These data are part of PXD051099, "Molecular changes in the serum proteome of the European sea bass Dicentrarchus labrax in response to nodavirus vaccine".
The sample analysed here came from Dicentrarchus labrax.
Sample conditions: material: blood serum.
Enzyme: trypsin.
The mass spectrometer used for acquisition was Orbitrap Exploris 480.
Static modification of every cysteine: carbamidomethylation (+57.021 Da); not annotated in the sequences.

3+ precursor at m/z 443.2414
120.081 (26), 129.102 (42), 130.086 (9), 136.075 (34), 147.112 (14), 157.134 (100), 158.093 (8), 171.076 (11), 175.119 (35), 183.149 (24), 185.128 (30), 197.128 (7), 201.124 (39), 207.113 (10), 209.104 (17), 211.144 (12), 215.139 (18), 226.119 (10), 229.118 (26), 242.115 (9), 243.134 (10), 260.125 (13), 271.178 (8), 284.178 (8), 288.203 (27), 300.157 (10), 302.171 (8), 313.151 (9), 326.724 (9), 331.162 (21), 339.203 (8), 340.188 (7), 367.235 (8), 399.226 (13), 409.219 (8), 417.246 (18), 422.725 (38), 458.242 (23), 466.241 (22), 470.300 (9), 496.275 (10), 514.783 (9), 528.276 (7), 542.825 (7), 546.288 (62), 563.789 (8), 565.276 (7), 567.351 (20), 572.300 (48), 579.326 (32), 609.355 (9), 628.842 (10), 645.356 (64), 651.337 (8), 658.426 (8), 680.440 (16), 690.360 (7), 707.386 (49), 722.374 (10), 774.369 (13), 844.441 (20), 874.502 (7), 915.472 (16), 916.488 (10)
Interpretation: ALDIAHQLGFSR (0.99)
Modifications: none | Formula: C59H94N18O17 | Precursor mass error: -1.6 ppm | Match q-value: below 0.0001 | Precursor neutral mass: 1326.702 Da | Stretches of unproven order: F10-S11
Identified fragments: 120.081 immonium F, 157.134 a2, 158.093 y1-17, 175.119 y1, 185.128 b2, 201.124 LD-28 internal, 209.104 AH internal, 229.118 LD internal, 300.157 b3, 302.171 b6-18^2, 409.219 y3, 422.725 y7^2, 458.242 y8^2, 466.241 y4, 514.783 y9^2, 563.789 y10-17^2, 572.300 y10^2, 579.326 y5, 628.842 y11^2, 690.360 y6-17, 707.386 y6, 844.441 y7, 915.472 y8
Looks chimeric with: VKLEPIVEELR, charge 3, m/z 442.27; its peaks: 288.203 y2, 417.246 y3, 470.300 b4, 546.288 y4, 567.351 b5, 645.356 y5